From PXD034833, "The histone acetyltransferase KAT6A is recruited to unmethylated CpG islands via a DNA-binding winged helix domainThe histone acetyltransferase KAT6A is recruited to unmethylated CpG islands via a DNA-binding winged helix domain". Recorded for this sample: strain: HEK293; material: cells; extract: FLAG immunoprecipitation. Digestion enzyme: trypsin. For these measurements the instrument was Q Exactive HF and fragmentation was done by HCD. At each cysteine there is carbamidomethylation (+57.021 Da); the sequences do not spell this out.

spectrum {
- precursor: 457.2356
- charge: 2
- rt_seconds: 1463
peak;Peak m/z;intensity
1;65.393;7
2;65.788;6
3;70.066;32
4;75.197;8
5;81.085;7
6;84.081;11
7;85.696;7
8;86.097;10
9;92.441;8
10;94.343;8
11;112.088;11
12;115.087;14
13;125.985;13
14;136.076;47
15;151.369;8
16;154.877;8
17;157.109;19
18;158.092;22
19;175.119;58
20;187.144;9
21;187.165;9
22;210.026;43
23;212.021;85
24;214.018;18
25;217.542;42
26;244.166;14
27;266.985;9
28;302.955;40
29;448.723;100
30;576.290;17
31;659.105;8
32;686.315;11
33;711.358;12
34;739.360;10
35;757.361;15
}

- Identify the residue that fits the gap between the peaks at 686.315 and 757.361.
  The separation is 71.046, consistent with alanine (A) at residue mass 71.037.

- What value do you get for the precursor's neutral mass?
  In daltons, 912.457, from (m/z − 1.00728) × 2.

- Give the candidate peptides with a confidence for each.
  RAFGSGYR
Est. probability: 98%
Other contenders: -

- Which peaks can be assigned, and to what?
  immonium R-NH3 112.09
immonium Y 136.08
y(1)-H2O 157.11
y(1)-NH3 158.09
y(1) 175.12
prec-NH3++ 448.72
b(6) 576.29
y(6) 686.32
a(7) 711.36
b(7) 739.36
y(7) 757.36

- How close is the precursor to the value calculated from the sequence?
  Calculated m/z: 457.2356; error: +0.1 ppm.

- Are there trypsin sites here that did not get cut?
  The count is 1, after R1.